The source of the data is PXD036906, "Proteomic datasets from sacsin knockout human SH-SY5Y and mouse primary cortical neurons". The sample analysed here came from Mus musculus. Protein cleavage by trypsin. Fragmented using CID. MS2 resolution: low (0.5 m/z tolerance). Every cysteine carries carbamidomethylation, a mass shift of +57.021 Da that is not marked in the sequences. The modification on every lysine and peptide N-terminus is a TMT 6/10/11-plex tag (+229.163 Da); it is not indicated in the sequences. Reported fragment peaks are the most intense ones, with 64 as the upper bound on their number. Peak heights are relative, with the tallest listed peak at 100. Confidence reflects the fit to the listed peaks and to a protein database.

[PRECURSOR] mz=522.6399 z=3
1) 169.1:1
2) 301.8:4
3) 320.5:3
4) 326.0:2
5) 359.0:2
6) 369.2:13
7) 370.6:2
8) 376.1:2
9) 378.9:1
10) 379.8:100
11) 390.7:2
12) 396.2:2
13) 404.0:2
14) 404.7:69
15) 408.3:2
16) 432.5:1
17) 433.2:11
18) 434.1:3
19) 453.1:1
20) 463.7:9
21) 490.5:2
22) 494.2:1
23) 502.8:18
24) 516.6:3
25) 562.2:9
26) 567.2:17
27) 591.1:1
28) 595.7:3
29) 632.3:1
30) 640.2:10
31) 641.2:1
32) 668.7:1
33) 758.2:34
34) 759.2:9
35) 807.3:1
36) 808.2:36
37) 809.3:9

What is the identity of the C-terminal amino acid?
Lysine, i.e. K.

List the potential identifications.
APNQPAPVEGK - secure, 99%

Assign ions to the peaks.
b4 2+ = 320.5; b5 2+ = 369.2; y1 = 376.1; y5 2+ = 379.8; b6 2+ = 404.7; y2 = 433.2; y2 isotope = 434.1; y7 2+ = 463.7; b8 2+ = 502.8; precursor-H2O 3+ = 516.6; y3 = 562.2; b9 2+ = 567.2; b10 2+ = 595.7; b4 = 640.2; b4 isotope = 641.2; y5 = 758.2; y5 isotope = 759.2; b6 = 808.2; b6 isotope = 809.3